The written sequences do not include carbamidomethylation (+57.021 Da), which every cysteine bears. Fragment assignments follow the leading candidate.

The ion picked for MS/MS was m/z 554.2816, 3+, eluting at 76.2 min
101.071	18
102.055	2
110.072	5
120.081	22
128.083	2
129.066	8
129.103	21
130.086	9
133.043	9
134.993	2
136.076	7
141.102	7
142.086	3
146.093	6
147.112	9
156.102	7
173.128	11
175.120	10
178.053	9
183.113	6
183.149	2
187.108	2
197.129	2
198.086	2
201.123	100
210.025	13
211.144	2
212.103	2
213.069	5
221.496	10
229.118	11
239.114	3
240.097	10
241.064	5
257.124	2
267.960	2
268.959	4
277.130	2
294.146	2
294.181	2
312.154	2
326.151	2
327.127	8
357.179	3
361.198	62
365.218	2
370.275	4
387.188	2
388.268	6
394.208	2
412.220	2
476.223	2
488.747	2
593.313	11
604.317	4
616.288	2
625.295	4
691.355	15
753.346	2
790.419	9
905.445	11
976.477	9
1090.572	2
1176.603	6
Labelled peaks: {"101.071": "imm(Q)", "175.120": "y(1)", "187.108": "int(VS)", "201.123": "a(2)", "229.118": "b(2)", "257.124": "int(QQ)", "294.146": "y(4)-NH3^2+", "357.179": "b(3)", "361.198": "y(2)", "387.188": "int(SLAD)", "476.223": "y(3)", "488.747": "y(8)^2+", "593.313": "b(11)^2+", "604.317": "y(4)", "691.355": "y(5)", "790.419": "y(6)", "905.445": "y(7)", "976.477": "y(8)", "1176.603": "y(10)"}
Best match: DIQQSLADVSKDWR (high)
Modifications: none
Formula: C71H113N21O25
Calculated mass: 1659.8216 Da
Share of listed intensity explained: 53%
Species: Homo sapiens
Stretches of unproven order: D1-I2, S5-L6

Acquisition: Sample organism: Homo sapiens. Conditions of this sample: material: colon tissue; method: LC-MS/MS, Q Exactive HF. The digestion used trypsin. Peptide fragmentation: HCD.